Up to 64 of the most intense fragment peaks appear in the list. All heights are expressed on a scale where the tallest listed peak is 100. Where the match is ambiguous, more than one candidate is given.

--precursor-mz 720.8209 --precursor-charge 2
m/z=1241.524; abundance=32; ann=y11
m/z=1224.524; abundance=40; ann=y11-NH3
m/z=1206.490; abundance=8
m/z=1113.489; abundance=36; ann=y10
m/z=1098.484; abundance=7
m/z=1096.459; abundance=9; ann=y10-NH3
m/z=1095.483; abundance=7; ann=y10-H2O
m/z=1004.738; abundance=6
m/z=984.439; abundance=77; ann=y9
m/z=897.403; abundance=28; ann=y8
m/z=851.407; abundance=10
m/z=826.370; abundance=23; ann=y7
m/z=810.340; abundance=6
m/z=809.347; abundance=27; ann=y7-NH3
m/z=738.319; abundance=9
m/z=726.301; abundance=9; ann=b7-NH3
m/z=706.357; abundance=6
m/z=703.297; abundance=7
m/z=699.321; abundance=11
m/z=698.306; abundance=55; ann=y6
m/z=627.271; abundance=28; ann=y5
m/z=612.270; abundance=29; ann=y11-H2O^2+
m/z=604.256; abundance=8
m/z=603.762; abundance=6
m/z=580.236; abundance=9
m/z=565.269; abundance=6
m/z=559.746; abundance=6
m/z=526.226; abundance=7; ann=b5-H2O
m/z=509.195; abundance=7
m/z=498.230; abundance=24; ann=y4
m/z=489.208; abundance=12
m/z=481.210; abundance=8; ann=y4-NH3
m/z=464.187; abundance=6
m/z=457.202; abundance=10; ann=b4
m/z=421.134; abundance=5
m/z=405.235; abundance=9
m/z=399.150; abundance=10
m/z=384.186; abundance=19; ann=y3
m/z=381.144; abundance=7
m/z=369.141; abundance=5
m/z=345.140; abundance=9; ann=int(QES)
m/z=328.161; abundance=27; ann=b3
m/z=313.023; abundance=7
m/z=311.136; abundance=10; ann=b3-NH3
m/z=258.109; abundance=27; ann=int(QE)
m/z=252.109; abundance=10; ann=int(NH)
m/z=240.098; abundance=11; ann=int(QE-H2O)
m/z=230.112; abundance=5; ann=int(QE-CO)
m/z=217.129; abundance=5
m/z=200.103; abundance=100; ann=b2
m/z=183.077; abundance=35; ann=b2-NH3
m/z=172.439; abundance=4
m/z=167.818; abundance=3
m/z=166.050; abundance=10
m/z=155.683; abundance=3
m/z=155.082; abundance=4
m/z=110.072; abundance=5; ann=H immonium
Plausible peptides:
#1 AQQESAQAENHLN[Deamidated] (confidence 99%)
PTMs: deamidation on N13
Elemental formula: C57H89N19O25
Monoisotopic mass: 1439.6277 Da
Precursor mass error: -0.3 ppm
Share of listed intensity explained: 78%
Protein's organism: Homo sapiens
Observed mass: 1439.627 Da

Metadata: Sample organism: Homo sapiens. Fragmentation by HCD.